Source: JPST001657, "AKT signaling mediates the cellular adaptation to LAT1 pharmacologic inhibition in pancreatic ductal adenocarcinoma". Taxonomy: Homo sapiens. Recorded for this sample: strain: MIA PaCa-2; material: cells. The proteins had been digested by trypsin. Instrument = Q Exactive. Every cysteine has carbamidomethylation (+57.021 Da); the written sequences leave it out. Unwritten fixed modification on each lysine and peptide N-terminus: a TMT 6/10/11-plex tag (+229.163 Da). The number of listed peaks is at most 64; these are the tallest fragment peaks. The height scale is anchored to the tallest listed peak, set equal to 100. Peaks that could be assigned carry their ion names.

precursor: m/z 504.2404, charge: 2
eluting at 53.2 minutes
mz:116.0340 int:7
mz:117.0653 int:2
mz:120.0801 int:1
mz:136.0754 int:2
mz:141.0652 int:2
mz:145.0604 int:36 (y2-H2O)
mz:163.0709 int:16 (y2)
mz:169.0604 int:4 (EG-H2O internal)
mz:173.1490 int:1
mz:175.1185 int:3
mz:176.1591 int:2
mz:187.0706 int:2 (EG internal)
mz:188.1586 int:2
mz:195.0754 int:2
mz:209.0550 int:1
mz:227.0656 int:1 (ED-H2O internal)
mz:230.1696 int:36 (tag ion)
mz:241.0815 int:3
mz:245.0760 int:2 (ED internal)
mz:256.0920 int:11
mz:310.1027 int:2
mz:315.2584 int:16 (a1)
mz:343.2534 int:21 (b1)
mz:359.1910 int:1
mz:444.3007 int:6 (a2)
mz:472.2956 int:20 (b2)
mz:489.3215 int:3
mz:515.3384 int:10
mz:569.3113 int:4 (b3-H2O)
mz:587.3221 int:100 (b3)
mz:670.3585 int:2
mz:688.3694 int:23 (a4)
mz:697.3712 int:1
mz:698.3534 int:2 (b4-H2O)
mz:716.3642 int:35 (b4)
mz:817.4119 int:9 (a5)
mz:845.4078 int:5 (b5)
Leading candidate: IEDEEGS
Probability correct: 80%
Next best: LEDEEGS (15%)
I/L variants: identical fragment masses.
Neutral mass: 1006.466 Da